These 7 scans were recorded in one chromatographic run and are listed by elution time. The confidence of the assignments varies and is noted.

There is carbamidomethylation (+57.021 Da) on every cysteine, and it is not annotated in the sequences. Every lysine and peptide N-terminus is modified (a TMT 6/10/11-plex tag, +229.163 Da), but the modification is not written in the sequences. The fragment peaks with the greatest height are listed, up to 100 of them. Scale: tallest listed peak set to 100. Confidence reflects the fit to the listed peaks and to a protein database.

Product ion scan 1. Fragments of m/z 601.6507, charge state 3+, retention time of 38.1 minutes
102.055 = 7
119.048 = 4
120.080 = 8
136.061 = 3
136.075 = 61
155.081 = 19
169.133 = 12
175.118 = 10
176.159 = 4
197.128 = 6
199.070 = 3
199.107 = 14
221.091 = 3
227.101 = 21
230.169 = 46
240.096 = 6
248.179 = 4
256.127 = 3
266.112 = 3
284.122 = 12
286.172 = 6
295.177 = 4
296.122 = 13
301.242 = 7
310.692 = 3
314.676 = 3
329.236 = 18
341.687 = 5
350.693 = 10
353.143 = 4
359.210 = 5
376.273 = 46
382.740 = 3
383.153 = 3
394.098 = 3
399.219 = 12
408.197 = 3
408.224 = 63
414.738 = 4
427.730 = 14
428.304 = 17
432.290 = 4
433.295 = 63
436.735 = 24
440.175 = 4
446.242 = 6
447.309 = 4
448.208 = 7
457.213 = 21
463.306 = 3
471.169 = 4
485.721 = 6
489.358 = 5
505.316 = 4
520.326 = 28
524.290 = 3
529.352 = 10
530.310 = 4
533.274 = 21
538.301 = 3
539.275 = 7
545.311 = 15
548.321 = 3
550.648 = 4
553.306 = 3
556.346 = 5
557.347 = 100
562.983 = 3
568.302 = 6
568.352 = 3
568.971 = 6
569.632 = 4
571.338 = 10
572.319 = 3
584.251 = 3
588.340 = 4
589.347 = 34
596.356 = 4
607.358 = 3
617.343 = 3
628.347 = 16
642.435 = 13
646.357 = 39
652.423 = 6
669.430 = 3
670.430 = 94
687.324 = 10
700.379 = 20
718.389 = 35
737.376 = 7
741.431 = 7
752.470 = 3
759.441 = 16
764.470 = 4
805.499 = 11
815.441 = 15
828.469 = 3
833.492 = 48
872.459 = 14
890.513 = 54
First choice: VVEIYGPES(+79.97)SGK, firm
Mods: phosphorylation on S9 | Precursor mass error: +1.9 ppm | Protein: Protein RecA (recA, P58254) | Location: 60-71
Interpreted peaks: b3 at 557.347; b4 at 670.430; y2 at 433.295; y6-H3PO4++ at 408.224; imm(Y) at 136.075; b6 at 890.513; b5 at 833.492; intact tag at 230.169; y1 at 376.273; y5-H3PO4 at 718.389; y4-H3PO4 at 589.347; y3 at 520.326; y7-H3PO4++ at 436.735; y6++ at 457.213; internal PE at 227.101; internal GP at 155.081; b1 at 329.236; b2 at 428.304; y6-H3PO4 at 815.441; y7-H3PO4 at 872.459; internal PE-CO at 199.107; a4 at 642.435; internal GPE at 284.122; a5 at 805.499; a3 at 529.352; y4 at 687.324; a1 at 301.242; imm(E) at 102.055; y6-H2O++ at 448.208; y7++ at 485.721; b4-H2O at 652.423; y4-H3PO4++ at 295.177; internal GPE-H2O at 266.112; internal YG at 221.091; internal PES(+79.97) at 394.098

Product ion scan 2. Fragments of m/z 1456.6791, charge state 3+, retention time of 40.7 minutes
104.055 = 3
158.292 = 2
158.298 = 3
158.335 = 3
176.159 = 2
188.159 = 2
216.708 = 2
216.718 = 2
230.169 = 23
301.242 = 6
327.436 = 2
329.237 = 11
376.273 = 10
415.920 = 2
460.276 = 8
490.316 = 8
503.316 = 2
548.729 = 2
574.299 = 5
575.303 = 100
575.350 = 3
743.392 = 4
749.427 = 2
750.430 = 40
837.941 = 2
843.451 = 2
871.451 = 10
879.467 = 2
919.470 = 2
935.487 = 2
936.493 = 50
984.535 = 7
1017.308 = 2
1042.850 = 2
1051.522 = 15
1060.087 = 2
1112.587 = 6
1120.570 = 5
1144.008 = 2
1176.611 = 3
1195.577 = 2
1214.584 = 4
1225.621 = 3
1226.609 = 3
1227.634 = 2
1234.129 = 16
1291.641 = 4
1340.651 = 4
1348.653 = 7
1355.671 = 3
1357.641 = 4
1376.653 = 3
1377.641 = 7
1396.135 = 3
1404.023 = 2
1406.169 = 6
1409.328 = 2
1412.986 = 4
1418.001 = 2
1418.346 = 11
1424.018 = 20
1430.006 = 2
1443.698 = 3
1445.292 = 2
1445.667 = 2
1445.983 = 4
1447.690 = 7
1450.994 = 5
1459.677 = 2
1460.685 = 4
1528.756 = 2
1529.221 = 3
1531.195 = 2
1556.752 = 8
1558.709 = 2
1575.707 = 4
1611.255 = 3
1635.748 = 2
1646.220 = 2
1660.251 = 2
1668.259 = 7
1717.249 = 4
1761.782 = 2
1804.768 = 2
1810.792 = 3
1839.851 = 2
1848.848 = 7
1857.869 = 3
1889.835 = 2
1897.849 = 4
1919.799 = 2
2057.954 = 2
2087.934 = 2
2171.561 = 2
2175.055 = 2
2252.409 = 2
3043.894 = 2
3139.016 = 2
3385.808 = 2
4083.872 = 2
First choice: VMDPAQIQNESNPNNKLDNDDT(+79.97)YYNGEPYNK, firm
Mods: phosphorylation on T22 | Precursor mass error: -3.3 ppm | Protein: Probable serine/threonine-protein kinase CA_C1728 (CA_C1728, Q97IC2) | Location: 283-313
Interpreted peaks: b3 at 575.303; y6 at 936.493; y4 at 750.430; intact tag at 230.169; parent-H3PO4+++ at 1424.018; b18++ at 1234.129; b1 at 329.237; b6 at 871.451; y1 at 376.273; y2 at 490.316; b2 at 460.276; b12 at 1556.752; b22-H3PO4++ at 1447.690; y27++ at 1848.848; b20++ at 1348.653; b7 at 984.535; b8 at 1112.587; b21++ at 1406.169; a1 at 301.242; parent-NH3+++ at 1450.994; y19-H3PO4++ at 1357.641; b5 at 743.392; b10 at 1355.671; b18-NH3++ at 1225.621; b17++ at 1176.611; y9 at 1376.653; b23-H3PO4++ at 1529.221; imm(M) at 104.055; y8-H2O at 1195.577; a12 at 1528.756; y27-H2O++ at 1839.851; y10-H3PO4 at 1459.677; a6 at 843.451; y5 at 879.467; y6-NH3 at 919.470

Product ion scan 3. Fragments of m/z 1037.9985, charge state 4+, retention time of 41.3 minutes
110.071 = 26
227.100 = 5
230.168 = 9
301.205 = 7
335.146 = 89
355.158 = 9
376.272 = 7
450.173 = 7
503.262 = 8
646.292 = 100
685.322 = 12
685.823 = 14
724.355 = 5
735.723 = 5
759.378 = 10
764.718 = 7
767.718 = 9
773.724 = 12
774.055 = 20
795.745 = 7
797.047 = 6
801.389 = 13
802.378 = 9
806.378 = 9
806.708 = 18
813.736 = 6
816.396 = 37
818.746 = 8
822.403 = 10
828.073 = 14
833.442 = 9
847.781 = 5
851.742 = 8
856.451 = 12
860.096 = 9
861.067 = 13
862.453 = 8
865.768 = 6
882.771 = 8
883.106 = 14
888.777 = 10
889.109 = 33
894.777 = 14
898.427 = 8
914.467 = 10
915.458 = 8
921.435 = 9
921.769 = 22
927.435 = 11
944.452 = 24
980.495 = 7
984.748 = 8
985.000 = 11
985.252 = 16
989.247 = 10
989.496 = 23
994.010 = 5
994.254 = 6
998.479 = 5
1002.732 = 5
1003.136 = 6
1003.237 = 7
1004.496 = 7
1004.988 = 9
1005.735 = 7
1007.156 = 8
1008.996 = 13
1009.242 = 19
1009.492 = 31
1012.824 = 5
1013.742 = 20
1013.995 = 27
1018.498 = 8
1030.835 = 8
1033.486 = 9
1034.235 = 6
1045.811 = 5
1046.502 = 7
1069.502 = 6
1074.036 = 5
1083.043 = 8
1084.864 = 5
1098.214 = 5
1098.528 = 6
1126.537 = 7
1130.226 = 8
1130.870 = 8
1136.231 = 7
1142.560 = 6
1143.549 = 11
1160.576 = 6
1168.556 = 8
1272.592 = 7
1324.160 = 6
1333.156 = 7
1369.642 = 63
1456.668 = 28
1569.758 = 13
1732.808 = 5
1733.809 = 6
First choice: ASNES(+79.97)TITT(+79.97)TNKVVGSAHYLSPEQAQGIPVDCR, speculative; or ASNES(+79.97)TITTTNKVVGS(+79.97)AHYLSPEQAQGIPVDCR, speculative; or ASNES(+79.97)TIT(+79.97)TTNKVVGSAHYLSPEQAQGIPVDCR, speculative; or ASNES(+79.97)TITTT(+79.97)NKVVGSAHYLSPEQAQGIPVDCR, speculative
Localization is not certain.
Interpreted peaks, taking the likeliest candidate: y5 at 646.292; y2 at 335.146; y12 at 1369.642; y7 at 816.396; y13 at 1456.668; imm(H) at 110.071; y8 at 944.452; b18+++ M+1 at 806.708; y12++ M+1 at 685.823; b6-H3PO4 at 801.389; y14 at 1569.758; y12++ at 685.322; y10 at 1143.549; b21+++ at 927.435; b7-H3PO4 at 914.467; y6 at 759.378; b18+++ at 806.378; internal PEQ at 355.158; intact tag at 230.168; parent-H2O++++ at 1033.486; b20+++ at 898.427; b27+++ at 1130.870; b28+++ at 1168.556; b1 at 301.205; y26+++ at 1046.502; y11 at 1272.592; y3 at 450.173; y15 M+1 at 1733.809; internal PE at 227.100; y25+++ at 1012.824; y15 at 1732.808

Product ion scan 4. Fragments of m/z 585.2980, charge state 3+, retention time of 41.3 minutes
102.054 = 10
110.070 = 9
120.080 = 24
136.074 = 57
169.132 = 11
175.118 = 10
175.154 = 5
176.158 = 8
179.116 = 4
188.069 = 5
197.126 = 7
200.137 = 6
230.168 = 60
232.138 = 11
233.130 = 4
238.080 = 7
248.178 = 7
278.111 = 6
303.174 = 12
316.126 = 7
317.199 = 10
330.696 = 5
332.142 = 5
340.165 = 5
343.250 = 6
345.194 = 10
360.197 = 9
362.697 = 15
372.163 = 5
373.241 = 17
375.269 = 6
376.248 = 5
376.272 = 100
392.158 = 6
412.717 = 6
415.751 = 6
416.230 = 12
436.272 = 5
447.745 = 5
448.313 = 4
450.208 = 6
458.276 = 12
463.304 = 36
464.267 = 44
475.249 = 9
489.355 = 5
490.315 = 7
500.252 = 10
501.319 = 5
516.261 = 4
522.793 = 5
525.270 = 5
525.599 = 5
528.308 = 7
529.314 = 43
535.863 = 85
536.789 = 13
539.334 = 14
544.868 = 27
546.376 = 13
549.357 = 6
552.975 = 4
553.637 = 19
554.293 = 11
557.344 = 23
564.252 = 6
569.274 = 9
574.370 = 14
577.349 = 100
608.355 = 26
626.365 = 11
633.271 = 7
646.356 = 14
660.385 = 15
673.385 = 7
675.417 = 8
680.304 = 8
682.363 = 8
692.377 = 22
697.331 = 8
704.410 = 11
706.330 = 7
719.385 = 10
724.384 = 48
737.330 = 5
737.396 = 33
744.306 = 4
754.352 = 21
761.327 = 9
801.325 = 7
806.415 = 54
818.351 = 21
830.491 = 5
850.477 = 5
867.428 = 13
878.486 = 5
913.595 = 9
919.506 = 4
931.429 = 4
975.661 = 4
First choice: DAIYNIES(+79.97)YK, firm
Mods: phosphorylation on S8 | Precursor mass error: -1.1 ppm | Protein: Membrane protease subunit, stomatin/prohibitin homolog (CA_C1052, Q97K67) | Location: 95-104
Interpreted peaks: y1 at 376.272; intact tag at 230.168; imm(Y) at 136.074; b5 at 806.415; b3 at 529.314; y4-H3PO4 at 737.396; y3-H3PO4 at 608.355; b4 at 692.377; y4-NH3 at 818.351; y2 at 539.334; b2 at 416.230; b1 at 345.194; a1 at 317.199; imm(E) at 102.054; y3 at 706.330; a3 at 501.319; y5-H3PO4 at 850.477; y5-NH3 at 931.429; b6 at 919.506

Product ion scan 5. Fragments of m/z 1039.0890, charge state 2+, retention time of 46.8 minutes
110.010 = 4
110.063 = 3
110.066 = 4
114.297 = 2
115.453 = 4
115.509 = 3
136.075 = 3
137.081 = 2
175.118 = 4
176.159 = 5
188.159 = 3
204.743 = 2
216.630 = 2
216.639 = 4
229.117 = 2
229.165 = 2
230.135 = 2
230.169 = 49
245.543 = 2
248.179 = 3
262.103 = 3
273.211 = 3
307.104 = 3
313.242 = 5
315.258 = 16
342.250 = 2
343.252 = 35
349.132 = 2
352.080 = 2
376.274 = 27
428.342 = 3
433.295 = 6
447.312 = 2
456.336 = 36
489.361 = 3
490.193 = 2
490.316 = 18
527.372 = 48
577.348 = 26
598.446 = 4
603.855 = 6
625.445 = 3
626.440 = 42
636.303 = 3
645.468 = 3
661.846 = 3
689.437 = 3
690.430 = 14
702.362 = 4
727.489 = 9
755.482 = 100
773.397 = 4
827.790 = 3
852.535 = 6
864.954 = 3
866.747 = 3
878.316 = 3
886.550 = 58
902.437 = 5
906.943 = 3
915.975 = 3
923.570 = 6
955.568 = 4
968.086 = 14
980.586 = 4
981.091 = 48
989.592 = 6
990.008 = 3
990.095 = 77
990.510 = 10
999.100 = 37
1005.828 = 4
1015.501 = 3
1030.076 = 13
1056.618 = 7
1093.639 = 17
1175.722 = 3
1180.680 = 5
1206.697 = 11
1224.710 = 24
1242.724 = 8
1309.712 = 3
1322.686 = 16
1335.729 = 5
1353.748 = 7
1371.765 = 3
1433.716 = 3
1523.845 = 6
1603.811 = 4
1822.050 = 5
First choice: IIAVEPATS(+79.97)PVLSGGK, good; or IIAVEPAT(+79.97)SPVLSGGK, speculative
Localization is not certain.
Mods: phosphorylation on S9 | Precursor mass error: -0.1 ppm | Protein: Cysteine synthase (cysK, Q97GY0) | Location: 202-217
Interpreted peaks, taking the likeliest candidate: b5 at 755.482; parent-H3PO4++ at 990.095; y7 at 886.550; intact tag at 230.169; b3 at 527.372; b4 at 626.440; b2 at 456.336; b1 at 343.252; y1 at 376.274; y4 at 577.348; y11-H3PO4 at 1224.710; y3 at 490.316; b9-H3PO4 at 1093.639; y11 at 1322.686; a1 at 315.258; y5 at 690.430; parent-H2O++ at 1030.076; a5 at 727.489; y9-H3PO4 at 1056.618; y12-H3PO4 at 1353.748; b7 at 923.570; y14-H3PO4 at 1523.845; b6 at 852.535; y2 at 433.295; a4 at 598.446; y14-H2O at 1603.811; y8-H3PO4 at 955.568; a2 at 428.342; y12-H2O at 1433.716; y11++ at 661.846; internal VE at 229.117

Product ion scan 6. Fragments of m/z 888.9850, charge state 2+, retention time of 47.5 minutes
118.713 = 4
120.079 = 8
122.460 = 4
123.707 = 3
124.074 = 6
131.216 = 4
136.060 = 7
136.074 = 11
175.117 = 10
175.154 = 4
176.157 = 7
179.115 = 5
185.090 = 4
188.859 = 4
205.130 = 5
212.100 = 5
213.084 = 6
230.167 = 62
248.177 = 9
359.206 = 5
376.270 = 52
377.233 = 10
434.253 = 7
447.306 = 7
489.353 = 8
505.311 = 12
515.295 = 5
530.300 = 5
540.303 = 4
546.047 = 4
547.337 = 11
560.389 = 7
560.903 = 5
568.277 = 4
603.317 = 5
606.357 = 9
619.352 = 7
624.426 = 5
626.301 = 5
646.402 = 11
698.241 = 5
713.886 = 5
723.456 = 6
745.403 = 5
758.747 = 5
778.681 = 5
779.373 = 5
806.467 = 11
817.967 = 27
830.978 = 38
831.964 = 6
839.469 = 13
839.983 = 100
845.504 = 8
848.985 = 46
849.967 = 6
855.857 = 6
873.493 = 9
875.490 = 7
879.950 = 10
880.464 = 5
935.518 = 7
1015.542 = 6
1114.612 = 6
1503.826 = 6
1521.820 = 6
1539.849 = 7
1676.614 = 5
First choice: FGIVGTS(+79.97)SITEK, fair; or FGIVGT(+79.97)SSITEK, speculative
Localization is not certain.
Protein: Predicted dehydrogenase, YULF B.subtilis ortholog (CA_C1231, Q97JP2) | Location: 7-18
Interpreted peaks, taking the likeliest candidate: parent-H3PO4++ at 839.983; intact tag at 230.167; y1 at 376.270; y2 at 505.311; b3 at 547.337; b4 at 646.402; y5 at 806.467; b1 at 377.233; y3 at 606.357; b7-H3PO4 at 873.493; imm(F) at 120.079; b2 at 434.253; y6-H3PO4 at 875.490

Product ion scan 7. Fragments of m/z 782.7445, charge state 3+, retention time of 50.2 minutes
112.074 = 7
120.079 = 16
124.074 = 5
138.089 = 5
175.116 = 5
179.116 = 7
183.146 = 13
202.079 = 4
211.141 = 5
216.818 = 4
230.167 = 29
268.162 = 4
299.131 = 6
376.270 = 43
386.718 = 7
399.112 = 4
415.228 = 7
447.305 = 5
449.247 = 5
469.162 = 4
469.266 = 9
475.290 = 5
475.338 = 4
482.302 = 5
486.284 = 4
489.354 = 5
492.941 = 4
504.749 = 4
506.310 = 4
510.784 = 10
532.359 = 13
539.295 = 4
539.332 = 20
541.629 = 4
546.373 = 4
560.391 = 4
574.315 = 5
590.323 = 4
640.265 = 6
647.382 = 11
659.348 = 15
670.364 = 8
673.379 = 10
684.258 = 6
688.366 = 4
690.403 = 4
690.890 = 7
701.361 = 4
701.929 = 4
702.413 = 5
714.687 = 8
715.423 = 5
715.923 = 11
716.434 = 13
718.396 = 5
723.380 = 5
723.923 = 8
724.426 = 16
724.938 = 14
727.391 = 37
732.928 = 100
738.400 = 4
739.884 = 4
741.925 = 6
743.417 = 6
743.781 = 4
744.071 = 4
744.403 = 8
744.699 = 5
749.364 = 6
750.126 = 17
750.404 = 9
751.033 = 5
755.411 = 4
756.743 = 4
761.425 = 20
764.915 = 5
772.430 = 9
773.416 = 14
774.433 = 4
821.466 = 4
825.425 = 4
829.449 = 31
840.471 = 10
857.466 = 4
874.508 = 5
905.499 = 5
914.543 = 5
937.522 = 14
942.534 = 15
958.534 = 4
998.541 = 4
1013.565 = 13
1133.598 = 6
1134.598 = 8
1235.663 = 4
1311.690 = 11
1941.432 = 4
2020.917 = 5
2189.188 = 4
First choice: ENSVLGLATGGT(+79.97)PLGMYK, firm
Mods: phosphorylation on T12 | Precursor mass error: +0.4 ppm | Protein: Glucosamine-6-phosphate deaminase (nagB, Q97MK9) | Location: 28-45
Interpreted peaks: y1 at 376.270; y4 at 727.391; b6 at 829.449; intact tag at 230.167; y2 at 539.332; b7 at 942.534; b4 at 659.348; y6 at 937.522; b8 at 1013.565; b12-H3PO4 at 1311.690; y7-H3PO4++ at 510.784; y5 at 840.471; b5 at 772.430; y6++ at 469.266; y9-H3PO4 at 1134.598; y3 at 670.364; a7 at 914.543; b5-NH3 at 755.411; internal PLG at 268.162; y8-H3PO4++ at 539.295

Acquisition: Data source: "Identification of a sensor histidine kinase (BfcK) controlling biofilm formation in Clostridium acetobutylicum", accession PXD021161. The biological source of the sample is Clostridium acetobutylicum. Cells ground in liquid nitrogen, lysed in urea, trypsin digested, TMT labelled, high-pH reverse-phase fractionation, IMAC phosphopeptide enrichment, LC-MS/MS on Q Exactive. Recorded for this sample: medium: P2 fermentation medium. Peptides were produced with trypsin as the protease. Instrument used: Q Exactive. Fragmentation used: HCD.